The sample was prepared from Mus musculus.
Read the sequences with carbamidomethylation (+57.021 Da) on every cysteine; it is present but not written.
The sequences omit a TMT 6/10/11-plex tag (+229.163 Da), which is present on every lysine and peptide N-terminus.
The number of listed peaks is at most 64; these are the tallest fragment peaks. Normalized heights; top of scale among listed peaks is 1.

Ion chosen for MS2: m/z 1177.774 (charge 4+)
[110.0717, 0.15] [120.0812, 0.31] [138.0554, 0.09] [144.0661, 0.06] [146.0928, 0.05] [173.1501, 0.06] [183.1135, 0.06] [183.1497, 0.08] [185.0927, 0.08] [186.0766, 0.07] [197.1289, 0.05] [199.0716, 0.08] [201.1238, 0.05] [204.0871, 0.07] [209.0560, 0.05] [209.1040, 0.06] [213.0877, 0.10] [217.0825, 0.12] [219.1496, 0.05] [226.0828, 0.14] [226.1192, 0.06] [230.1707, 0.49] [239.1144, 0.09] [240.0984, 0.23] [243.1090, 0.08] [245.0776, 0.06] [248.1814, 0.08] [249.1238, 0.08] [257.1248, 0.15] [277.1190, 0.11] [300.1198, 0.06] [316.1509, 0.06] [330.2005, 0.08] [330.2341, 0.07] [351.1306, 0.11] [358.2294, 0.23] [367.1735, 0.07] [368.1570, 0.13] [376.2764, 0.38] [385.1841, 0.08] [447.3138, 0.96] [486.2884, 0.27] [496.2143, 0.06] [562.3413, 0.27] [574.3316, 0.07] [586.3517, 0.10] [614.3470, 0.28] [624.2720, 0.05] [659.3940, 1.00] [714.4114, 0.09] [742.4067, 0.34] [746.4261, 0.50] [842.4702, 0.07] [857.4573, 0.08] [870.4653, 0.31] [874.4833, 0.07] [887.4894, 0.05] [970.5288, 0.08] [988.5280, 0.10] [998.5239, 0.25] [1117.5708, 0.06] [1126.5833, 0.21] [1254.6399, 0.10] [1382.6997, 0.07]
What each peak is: none
Peptide candidates: not identified
Neutral mass: 4707.067 Da